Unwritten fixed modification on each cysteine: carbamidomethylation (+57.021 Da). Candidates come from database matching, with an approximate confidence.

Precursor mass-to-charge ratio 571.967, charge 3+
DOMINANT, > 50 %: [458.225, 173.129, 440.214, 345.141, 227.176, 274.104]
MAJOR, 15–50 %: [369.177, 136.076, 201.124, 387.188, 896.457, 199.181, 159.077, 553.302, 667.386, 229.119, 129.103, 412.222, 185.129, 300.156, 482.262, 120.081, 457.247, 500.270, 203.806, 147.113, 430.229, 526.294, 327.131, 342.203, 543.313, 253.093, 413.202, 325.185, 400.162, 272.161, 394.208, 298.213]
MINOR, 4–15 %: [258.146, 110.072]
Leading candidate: SLGVGYAAVDNPIFYK
Probability correct: 85%
Alternative assignments: none found
Modified residues: none; Molecular formula: C81H120N18O23; Matched intensity: 35%; Bonds covered: 6 of 15; Protein's organism: Homo sapiens
Annotated peaks:
ion	m/z
y1+ +K	147.113
y3+ +FY	457.247
y5+ +PI	667.386
y7+ +DN	896.457
b2+ +SL	201.124
b3+ +G	258.146
y1-H2O+	129.103
y4-NH3+	553.302
a2+	173.129
int. DNP	327.131
int. DNPI	440.214
imm F	120.081
imm Y	136.076

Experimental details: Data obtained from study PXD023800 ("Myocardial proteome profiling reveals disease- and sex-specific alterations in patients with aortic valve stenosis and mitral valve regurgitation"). Sample source (organism): Homo sapiens. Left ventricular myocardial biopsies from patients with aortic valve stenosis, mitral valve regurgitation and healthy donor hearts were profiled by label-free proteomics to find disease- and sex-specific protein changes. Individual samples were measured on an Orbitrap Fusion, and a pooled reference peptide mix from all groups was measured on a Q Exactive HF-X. Sample conditions: run type: pooled QC; method: Q Exactive HF-X, label-free data-dependent acquisition, unfractionated. The peptides come from proteins digested with trypsin. Fragmentation mode: HCD.